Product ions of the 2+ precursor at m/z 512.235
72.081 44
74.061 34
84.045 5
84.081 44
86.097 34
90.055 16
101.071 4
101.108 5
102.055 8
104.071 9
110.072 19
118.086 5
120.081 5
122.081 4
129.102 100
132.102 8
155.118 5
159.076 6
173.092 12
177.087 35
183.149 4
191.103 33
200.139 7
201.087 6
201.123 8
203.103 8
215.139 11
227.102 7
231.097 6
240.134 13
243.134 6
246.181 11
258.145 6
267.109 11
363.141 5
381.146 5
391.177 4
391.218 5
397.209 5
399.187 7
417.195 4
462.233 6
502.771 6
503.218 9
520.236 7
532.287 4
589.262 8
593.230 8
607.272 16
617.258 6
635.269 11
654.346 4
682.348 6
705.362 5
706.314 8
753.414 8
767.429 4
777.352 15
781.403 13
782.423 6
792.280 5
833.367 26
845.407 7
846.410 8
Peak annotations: y(1) +A 90.06 | y(2) +T 191.10 | y(4) +PE 417.20 | b(2) +KE 258.15 | b(4) +FD 520.24 | b(5) +S 607.27 | b(7) +PE 833.37 | y(2)-H2O 173.09 | y(4)-H2O 399.19 | b(2)-H2O 240.13 | b(4)-NH3 503.22 | b(5)-H2O 589.26 | a(1) 101.11 | imm. T 74.06 | imm. E-H2O 84.05 | imm. K-NH3 84.08 | imm. E 102.06 | imm. F 120.08
Candidate: KEFDSPETA
Probability: 0.99
Other contenders: none in contention
Modifications: none | Monoisotopic mass: 1022.4557 Da | Backbone bonds with an ion: 5 of 8 | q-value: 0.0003

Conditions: organism=Homo sapiens. Recorded for this sample: strain: HMy2.C1R transfected with HLA-B*40:02; material: B lymphoblastoid cells; extract: HLA class I-bound peptides (W6/32 immunoaffinity, acid elution). Protease: none. MS/MS on Q Exactive, fragmentation by HCD.